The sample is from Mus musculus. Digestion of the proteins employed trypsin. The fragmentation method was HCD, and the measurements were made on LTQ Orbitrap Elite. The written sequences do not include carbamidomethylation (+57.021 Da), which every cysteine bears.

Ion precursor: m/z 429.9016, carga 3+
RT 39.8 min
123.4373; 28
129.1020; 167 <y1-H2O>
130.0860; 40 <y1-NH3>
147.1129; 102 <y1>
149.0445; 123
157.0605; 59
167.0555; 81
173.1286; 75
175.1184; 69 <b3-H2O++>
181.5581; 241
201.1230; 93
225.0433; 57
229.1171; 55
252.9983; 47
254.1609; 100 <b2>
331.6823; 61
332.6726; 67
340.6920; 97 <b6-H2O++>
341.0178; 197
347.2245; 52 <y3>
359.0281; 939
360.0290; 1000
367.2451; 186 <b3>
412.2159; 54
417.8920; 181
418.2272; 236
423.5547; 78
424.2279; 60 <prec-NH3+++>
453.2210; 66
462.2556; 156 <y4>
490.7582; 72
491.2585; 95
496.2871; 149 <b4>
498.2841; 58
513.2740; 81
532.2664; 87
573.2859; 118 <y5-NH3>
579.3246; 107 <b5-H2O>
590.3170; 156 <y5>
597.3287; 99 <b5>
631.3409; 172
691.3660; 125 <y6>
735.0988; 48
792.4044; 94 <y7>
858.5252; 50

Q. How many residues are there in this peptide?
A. 11 residues.

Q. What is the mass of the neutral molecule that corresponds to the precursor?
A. Result 1286.683 Da; calc: (m/z − 1.00728) × 3.

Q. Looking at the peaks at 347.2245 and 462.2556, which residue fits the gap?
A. They sit 115.0311 apart, and that matches aspartate (D) (residue mass 115.0269).

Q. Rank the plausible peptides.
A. RPLETTQDSLK
Confidence: confident

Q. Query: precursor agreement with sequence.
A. The theoretical m/z is 429.9016, which gives an error of 0.0 ppm.